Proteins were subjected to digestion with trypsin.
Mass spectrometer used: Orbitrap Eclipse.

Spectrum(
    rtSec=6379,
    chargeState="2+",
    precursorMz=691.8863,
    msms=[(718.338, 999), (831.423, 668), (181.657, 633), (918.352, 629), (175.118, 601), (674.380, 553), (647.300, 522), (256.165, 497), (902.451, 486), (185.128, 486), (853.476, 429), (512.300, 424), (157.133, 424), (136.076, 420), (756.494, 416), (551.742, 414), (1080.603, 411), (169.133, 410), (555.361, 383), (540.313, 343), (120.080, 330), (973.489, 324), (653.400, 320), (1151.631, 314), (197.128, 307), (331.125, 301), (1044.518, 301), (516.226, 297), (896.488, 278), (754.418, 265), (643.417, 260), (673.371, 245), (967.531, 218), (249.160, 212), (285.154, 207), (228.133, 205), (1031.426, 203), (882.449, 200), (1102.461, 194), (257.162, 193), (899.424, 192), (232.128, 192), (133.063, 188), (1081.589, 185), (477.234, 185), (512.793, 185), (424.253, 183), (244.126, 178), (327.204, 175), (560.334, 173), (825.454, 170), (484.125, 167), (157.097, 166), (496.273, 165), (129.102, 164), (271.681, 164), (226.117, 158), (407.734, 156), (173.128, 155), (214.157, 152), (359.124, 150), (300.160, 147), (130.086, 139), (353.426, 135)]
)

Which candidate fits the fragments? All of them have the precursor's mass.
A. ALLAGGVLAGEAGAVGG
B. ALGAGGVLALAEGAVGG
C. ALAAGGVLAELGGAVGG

(C)

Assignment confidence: firm
Fragment annotation:
b3: 256.165
b2: 185.128
b10: 853.476
a2: 157.133
b13: 1080.603
b7: 540.313
b8: 653.400
b14: 1151.631
y4-H2O: 285.154
int LGG: 228.133
y3: 232.128
y2: 133.063
b4: 327.204
y10-H2O: 825.454